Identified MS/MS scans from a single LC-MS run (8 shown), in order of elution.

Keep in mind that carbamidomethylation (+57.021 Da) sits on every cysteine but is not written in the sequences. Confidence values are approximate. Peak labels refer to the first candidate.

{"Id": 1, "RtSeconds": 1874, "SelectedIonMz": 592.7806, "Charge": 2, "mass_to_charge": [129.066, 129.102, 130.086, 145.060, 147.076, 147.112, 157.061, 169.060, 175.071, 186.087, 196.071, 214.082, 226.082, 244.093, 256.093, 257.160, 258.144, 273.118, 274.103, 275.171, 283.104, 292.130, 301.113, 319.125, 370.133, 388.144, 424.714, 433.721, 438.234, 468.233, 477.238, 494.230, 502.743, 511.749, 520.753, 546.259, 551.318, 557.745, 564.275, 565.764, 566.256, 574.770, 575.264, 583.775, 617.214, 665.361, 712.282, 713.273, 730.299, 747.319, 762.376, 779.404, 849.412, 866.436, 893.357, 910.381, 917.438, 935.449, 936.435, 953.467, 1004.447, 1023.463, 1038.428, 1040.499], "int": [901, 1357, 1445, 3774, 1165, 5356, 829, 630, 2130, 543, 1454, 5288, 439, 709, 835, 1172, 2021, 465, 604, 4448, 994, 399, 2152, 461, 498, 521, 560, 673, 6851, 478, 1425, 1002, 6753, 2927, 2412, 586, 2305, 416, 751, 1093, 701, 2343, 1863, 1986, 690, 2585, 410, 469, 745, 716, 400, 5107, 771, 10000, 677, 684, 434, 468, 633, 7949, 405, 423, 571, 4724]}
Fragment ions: y(1) +K (147.112) | y(2) +Q (275.171) | y(3) +Y (438.234) | y(4) +L (551.318) | y(5) +N (665.361) | y(6) +N (779.404) | y(7) +S (866.436) | y(7)(2+) (433.721) | y(8) +S (953.467) | y(8)(2+) (477.238) | y(9) +S (1040.499) | y(9)(2+) (520.753) | b(2) +GS (145.060) | b(4) +SS (319.125) | b(8) (747.319) | b(9) +Y (910.381) | y(1)-H2O (129.102) | y(1)-NH3 (130.086) | y(2)-H2O (257.160) | y(2)-NH3 (258.144) | y(6)-NH3 (762.376) | y(7)-NH3 (849.412) | y(7)-H2O(2+) (424.714) | y(8)-H2O (935.449) | y(8)-NH3 (936.435) | y(8)-H2O(2+) (468.233) | y(9)-NH3 (1023.463) | y(9)-H2O(2+) (511.749) | b(3)-H2O (214.082) | b(4)-H2O (301.113) | b(5)-H2O (388.144) | b(7)-NH3 (617.214) | b(8)-NH3 (730.299) | b(9)-NH3 (893.357) | precursor-H2O(2+) (583.775) | int. SS-CO (147.076) | int. SS-H2O (157.061) | int. SS (175.071) | int. YQ (292.130)
Sequence: GSSSSNNLYQK - very high
Backbone bonds with an ion: 9 of 10
From protein: Pre-mRNA-splicing factor ATP-dependent RNA helicase-like protein cdc28 (cdc28, Q10752)
Precursor neutral mass: 1183.547 Da

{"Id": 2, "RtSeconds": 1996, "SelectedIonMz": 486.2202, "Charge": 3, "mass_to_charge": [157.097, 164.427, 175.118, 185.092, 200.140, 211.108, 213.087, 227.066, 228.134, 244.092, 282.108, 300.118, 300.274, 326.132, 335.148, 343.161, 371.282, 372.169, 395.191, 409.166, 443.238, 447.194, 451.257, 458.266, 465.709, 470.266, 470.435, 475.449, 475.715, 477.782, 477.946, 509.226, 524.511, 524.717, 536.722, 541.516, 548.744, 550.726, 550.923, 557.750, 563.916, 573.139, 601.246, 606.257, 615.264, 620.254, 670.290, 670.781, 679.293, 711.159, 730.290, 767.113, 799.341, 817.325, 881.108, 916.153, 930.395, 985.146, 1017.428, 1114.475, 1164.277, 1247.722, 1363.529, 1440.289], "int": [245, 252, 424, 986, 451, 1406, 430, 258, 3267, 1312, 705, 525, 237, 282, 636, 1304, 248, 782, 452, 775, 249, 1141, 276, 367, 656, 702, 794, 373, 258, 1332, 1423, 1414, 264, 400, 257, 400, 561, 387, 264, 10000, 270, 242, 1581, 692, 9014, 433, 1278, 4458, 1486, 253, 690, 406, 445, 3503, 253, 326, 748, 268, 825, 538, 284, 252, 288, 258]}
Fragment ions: y(1) +R (175.118) | y(2) +C (335.148) | y(4) +HE (601.246) | y(5) +E (730.290) | y(6) +S (817.325) | y(6)(2+) (409.166) | y(7)(2+) +I (465.709) | y(8) +S (1017.428) | y(8)(2+) (509.226) | y(9)(2+) +P (557.750) | y(9)(3+) (372.169) | y(10)(2+) +D (615.264) | y(11)(2+) +Q (679.293) | b(2) +VQ (228.134) | b(3) +D (343.161) | y(9)-H2O(2+) (548.744) | y(10)-H2O(2+) (606.257) | y(11)-H2O(2+) (670.290) | y(11)-NH3(2+) (670.781) | b(2)-NH3 (211.108) | b(3)-NH3 (326.132) | a(2) (200.140) | int. PS-CO (157.097) | int. PS (185.092) | int. DP (213.087) | int. QD (244.092) | int. DPS-H2O (282.108) | int. DPS (300.118)
Sequence: VQDPSISEHECR - very high
Backbone bonds with an ion: 10 of 11
From protein: Pre-mRNA-splicing factor cwf21 (cwf21, O14161)
Precursor neutral mass: 1455.639 Da

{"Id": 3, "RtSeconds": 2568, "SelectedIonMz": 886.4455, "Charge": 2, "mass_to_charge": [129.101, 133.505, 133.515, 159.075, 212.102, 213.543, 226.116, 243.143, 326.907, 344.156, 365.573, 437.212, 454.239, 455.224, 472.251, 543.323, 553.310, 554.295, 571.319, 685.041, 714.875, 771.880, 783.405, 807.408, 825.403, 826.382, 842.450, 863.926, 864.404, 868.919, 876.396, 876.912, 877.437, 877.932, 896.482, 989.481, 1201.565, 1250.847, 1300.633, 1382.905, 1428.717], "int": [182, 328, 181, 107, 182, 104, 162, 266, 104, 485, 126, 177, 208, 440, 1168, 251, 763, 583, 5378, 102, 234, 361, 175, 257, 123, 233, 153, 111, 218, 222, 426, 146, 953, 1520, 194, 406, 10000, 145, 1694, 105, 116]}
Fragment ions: y(7) (876.396) | y(8) +L (989.481) | y(10) +PD (1201.565) | y(11) +V (1300.633) | y(12) +K (1428.717) | y(12)(2+) (714.875) | y(13)(2+) +N (771.880) | y(14)(2+) +A (807.408) | b(2) +GT (159.075) | b(4) +AN (344.156) | b(5) +K (472.251) | b(6) +V (571.319) | b(8) +PD (783.405) | b(9) +L (896.482) | b(3)-H2O (212.102) | b(5)-H2O (454.239) | b(5)-NH3 (455.224) | b(6)-H2O (553.310) | b(6)-NH3 (554.295) | a(6) (543.323) | precursor-H2O(2+) (877.437) | precursor-NH3(2+) (877.932) | int. NK (243.143)
Sequence: GTANKVPDLSNEEIER - high
Backbone bonds with an ion: 7 of 15
From protein: Pre-mRNA-splicing factor cdc5 (cdc5, P39964)
Precursor neutral mass: 1770.876 Da

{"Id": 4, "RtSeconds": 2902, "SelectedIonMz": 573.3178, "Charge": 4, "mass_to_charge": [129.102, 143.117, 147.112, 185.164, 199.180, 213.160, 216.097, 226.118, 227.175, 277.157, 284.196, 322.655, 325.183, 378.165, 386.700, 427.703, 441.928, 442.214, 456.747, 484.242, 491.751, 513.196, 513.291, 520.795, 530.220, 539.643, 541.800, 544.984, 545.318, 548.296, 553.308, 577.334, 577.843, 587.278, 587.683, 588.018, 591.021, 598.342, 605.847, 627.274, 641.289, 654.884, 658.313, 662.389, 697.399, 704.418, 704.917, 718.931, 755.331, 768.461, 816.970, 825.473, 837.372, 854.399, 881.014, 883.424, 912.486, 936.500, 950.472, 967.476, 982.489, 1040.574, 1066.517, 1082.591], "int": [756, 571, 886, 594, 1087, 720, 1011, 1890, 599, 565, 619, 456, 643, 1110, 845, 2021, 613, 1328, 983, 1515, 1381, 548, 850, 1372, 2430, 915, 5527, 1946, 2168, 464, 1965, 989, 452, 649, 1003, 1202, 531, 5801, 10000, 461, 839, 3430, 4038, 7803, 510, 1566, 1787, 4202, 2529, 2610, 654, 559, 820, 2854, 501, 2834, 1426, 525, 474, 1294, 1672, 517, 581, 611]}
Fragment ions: y(1) +K (147.112) | y(6) (697.399) | y(8) +SQ (912.486) | y(8)(2+) (456.747) | y(9)(2+) +I (513.291) | y(10) +G (1082.591) | y(10)(2+) (541.800) | y(11)(2+) +L (598.342) | y(12)(2+) +L (654.884) | y(13)(2+) +V (704.418) | y(15)(2+) +PQ (816.970) | y(15)(3+) (544.984) | b(5) (587.278) | b(6) +A (658.313) | b(8) +PQ (883.424) | b(8)(2+) (442.214) | b(9) +V (982.489) | b(9)(2+) (491.751) | b(10)(2+) +L (548.296) | y(1)-H2O (129.102) | b(6)-NH3 (641.289) | int. LLG (284.196) | int. PQV (325.183) | y(15)(3+) 13C (545.318) | y(13)(2+) 13C (704.917)
Sequence: KSQENAPQVLLGISQSHVQVK - very high
Backbone bonds with an ion: 10 of 20
From protein: Pre-mRNA-splicing factor sap62 (sap62, Q9P7L8)
Precursor neutral mass: 2289.242 Da

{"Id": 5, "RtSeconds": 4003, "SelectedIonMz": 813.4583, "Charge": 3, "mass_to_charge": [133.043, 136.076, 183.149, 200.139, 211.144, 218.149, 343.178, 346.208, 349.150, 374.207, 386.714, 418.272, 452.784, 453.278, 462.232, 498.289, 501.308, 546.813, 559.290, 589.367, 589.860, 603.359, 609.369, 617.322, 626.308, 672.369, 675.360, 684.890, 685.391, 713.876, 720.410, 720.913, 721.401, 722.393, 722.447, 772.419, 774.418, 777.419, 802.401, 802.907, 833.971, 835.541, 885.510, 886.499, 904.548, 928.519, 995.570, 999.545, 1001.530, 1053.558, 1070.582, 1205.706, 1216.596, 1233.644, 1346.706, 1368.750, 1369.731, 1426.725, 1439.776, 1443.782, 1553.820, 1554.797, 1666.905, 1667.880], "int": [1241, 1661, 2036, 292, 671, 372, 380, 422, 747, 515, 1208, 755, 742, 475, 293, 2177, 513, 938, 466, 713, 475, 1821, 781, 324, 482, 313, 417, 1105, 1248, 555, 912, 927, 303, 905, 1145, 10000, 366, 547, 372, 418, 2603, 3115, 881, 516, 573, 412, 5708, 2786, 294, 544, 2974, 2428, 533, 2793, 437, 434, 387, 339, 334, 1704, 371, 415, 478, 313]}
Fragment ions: y(2) +AK (218.149) | y(3) +Q (346.208) | y(6) +SEL (675.360) | y(7) +P (772.419) | y(7)(2+) (386.714) | y(8) +L (885.510) | y(9) +N (999.545) | y(10) +A (1070.582) | y(11) +Y (1233.644) | y(11)(2+) (617.322) | y(13) +PI (1443.782) | y(13)(2+) (722.393) | y(14)(2+) +C (802.401) | b(5) (609.369) | b(6) +I (722.447) | b(7) +L (835.541) | b(7)(2+) (418.272) | b(8) +C (995.570) | b(8)(2+) (498.289) | b(9)(2+) +P (546.813) | b(10) +I (1205.706) | b(10)(2+) (603.359) | b(11) +Y (1368.750) | b(11)(2+) (684.890) | b(12)(2+) +A (720.410) | b(13)(2+) +N (777.419) | b(14) +L (1666.905) | b(14)(2+) (833.971) | y(2)-H2O (200.139) | y(10)-NH3 (1053.558) | y(13)-NH3(2+) (713.876) | int. IP-CO (183.149) | int. IP (211.144) | int. YAN (349.150) | int. PIY (374.207) | int. IYAN (462.232) | int. PIYAN (559.290) | int. PIYANL (672.369) | imm(C(cam)) (133.043) | imm(Y) (136.076) | b(11)(2+) 13C (685.391) | b(12)(2+) 13C (720.913) | y(14)(2+) 13C (802.907)
Sequence: RIPEIILCPIYANLPSELQAK - high
Backbone bonds with an ion: 13 of 20
From protein: Pre-mRNA-splicing factor ATP-dependent RNA helicase-like protein cdc28 (cdc28, Q10752)
Precursor neutral mass: 2437.353 Da

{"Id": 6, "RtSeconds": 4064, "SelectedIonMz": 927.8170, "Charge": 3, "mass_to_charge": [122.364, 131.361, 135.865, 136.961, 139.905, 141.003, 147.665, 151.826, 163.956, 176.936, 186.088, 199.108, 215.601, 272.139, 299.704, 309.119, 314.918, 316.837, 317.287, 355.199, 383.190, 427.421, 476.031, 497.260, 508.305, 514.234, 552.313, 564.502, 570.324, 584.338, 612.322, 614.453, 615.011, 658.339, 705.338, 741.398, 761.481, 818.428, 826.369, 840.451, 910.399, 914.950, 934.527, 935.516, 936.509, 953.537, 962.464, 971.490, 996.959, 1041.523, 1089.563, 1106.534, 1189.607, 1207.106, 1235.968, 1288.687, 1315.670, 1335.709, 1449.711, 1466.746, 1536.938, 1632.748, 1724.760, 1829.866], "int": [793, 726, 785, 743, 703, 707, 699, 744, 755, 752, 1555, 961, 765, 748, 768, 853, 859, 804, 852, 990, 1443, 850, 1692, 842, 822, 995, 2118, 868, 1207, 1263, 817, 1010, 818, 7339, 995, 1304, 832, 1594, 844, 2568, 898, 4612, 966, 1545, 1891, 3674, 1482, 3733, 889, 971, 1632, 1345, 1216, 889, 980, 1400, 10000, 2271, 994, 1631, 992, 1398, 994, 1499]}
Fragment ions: y(6) (705.338) | y(7) +I (818.428) | y(10) +GTI (1089.563) | y(12) +PE (1315.670) | y(12)(2+) (658.339) | y(15) +GEM (1632.748) | y(17)(2+) +PV (914.950) | y(18)(2+) +L (971.490) | b(2) +NA (186.088) | b(6) (570.324) | b(8) +GN (741.398) | b(9) +V (840.451) | b(10) +L (953.537) | b(14) (1335.709) | b(15) +M (1466.746) | b(6)-H2O (552.313) | b(10)-H2O (935.516) | b(10)-NH3 (936.509) | int. PVGE (383.190) | int. PVGEM (514.234)
Sequence: NAALTVGNVLPVGEMPEGTIISNVEEK - high
Backbone bonds with an ion: 11 of 26
From protein: Large ribosomal subunit protein uL2C (rpl803, P0CT72)
Precursor neutral mass: 2780.429 Da

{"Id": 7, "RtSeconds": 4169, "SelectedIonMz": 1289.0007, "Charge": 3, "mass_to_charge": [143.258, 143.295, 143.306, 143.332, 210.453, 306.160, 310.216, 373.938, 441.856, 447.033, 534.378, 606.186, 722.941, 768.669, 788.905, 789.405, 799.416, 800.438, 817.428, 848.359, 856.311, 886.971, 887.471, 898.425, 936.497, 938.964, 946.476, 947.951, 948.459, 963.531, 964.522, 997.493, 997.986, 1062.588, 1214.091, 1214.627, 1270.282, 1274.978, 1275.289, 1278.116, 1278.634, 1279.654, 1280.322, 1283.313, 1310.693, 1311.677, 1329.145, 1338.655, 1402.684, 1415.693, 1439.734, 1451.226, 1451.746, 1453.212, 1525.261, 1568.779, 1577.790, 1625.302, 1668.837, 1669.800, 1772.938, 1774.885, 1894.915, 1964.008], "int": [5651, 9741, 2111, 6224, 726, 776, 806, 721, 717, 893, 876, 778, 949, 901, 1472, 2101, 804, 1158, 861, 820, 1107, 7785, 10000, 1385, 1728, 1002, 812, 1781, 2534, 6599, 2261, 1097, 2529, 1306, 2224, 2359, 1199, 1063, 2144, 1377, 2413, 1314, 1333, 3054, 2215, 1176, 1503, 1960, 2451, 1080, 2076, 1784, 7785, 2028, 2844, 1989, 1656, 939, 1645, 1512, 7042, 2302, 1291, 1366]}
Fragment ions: y(9) (963.531) | y(10) +V (1062.588) | y(12) +TF (1310.693) | y(13) +E (1439.734) | y(14)(2+) +H (788.905) | y(16) +PV (1772.938) | y(16)(2+) (886.971) | y(17)(2+) +V (936.497) | y(24)(2+) (1338.655) | y(26)(2+) +PK (1451.226) | b(8) (817.428) | b(16)(2+) (898.425) | b(17) +V (1894.915) | b(17)(2+) (947.951) | b(18)(2+) +V (997.493) | b(23)(2+) (1278.116) | b(26)(2+) +TFV (1451.746) | b(8)-H2O (799.416) | b(9)-H2O (946.476) | b(17)-H2O(2+) (938.964) | precursor-NH3(3+) (1283.313) | y(14)(2+) 13C (789.405) | y(16)(2+) 13C (887.471) | b(17)(2+) 13C (948.459) | b(18)(2+) 13C (997.986)
Sequence: SIESISLSFPKPCSDFVVVPVHETFVPIGLTSYGR - high
Backbone bonds with an ion: 12 of 34
From protein: Elongator complex protein 1 (elp1, O59704)
Precursor neutral mass: 3863.980 Da

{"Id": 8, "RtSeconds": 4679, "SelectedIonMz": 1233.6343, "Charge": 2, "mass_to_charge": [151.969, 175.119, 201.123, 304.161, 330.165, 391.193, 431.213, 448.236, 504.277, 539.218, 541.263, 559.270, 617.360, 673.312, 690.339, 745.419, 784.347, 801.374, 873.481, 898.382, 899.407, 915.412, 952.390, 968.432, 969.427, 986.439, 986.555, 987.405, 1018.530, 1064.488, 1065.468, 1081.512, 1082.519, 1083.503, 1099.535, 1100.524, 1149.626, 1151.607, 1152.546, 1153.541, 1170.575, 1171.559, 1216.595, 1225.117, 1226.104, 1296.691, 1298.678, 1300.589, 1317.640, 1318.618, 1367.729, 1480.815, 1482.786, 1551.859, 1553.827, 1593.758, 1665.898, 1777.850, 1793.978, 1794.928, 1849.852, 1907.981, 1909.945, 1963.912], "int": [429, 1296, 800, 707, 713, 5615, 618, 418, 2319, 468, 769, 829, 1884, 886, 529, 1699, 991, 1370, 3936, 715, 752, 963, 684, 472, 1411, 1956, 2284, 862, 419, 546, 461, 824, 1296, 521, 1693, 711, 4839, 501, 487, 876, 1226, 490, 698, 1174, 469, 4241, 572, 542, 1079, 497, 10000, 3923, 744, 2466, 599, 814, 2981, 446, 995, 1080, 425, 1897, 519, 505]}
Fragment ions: y(1) +R (175.119) | y(2) +E (304.161) | y(3) +S (391.193) | y(4) +I (504.277) | y(5) +L (617.360) | y(6) +Q (745.419) | y(7) +Q (873.481) | y(8) +I (986.555) | y(9) +Y (1149.626) | y(10) +F (1296.691) | y(11) +A (1367.729) | y(12) +I (1480.815) | y(13) +A (1551.859) | y(14) +N (1665.898) | y(16) +NQ (1907.981) | y(17)(2+) +Q (1018.530) | b(2) +SL (201.123) | b(3) +E (330.165) | b(4) +T (431.213) | b(5) +Q (559.270) | b(6) +N (673.312) | b(7) +Q (801.374) | b(8) +N (915.412) | b(10) +AI (1099.535) | b(11) +A (1170.575) | b(12) +F (1317.640) | b(5)-H2O (541.263) | b(7)-NH3 (784.347) | b(8)-NH3 (898.382) | b(9)-H2O (968.432) | b(9)-NH3 (969.427) | b(10)-NH3 (1082.519) | b(11)-NH3 (1153.541) | precursor-NH3(2+) (1225.117)
Sequence: SLETQNQNAIAFYIQQLISER - very high
Backbone bonds with an ion: 19 of 20
From protein: Pre-mRNA-splicing factor cwf18 (cwf18, Q9UU80)
Precursor neutral mass: 2465.254 Da

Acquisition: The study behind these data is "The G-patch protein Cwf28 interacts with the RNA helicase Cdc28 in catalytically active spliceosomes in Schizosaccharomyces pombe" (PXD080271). Organism of origin: Schizosaccharomyces pombe. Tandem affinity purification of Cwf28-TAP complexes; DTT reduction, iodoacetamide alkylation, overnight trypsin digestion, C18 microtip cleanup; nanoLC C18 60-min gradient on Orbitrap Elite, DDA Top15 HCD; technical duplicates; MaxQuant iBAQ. Conditions of this sample: strain: h- cwf28-TAP::KanMX4; genotype: Cwf28 C-terminally TAP-tagged; material: tandem affinity purification eluate from cells; treatment: bait: Cwf28-TAP; medium: YE + 5S, 32 °C; extract: tandem affinity purification, tryptic digest. Cleavage enzyme: trypsin. The instrument in this experiment was LTQ Orbitrap Elite; ions were fragmented by HCD.